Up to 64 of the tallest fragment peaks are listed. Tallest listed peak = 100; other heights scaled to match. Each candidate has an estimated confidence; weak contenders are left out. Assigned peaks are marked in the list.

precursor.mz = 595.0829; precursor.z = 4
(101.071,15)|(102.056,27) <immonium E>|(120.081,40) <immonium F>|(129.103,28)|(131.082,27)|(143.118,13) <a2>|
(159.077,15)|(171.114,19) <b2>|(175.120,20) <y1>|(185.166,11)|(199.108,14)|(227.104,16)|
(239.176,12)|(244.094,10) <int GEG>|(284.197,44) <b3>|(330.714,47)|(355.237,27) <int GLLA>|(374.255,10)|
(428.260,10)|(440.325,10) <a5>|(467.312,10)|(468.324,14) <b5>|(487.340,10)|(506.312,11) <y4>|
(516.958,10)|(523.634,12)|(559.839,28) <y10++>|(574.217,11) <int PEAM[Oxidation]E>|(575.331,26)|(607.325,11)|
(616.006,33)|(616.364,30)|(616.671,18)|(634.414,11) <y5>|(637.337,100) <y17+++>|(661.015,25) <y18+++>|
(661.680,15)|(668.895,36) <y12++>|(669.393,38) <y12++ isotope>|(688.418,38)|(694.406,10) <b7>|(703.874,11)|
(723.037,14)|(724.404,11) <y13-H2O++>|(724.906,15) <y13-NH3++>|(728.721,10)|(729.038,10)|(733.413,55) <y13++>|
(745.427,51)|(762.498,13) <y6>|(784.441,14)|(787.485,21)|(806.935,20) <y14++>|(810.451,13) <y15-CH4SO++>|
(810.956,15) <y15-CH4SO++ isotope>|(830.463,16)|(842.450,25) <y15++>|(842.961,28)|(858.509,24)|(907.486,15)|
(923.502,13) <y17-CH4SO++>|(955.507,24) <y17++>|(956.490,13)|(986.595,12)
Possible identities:
  LGLLAPEAM[Oxidation]EFAGEGLKKFLAR (prob. 99%)
Modifications: oxidation on M9; Precursor error: +6.3 ppm; Explained intensity: 51%; Precursor neutral mass: 2376.302 Da; Stretches of unproven order: L1-G2, P6-E7, F11-A12, G13-L16, F19-A21

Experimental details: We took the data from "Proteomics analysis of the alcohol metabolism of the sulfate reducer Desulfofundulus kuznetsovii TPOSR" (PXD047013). Sample source (organism): Desulfofundulus sp. TPOSR. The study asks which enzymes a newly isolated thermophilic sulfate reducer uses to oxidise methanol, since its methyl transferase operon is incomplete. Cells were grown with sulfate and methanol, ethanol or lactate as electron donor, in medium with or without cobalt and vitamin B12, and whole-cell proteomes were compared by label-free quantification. Recorded for this sample: strain: TPOSR (DSM 110707); genome: GCF_011393055.1; material: cells; treatment: lactate (20 mM) as electron donor; time: mid-exponential phase. The proteins had been digested by trypsin. Fragmentation by HCD; spectra measured on Orbitrap Exploris 480.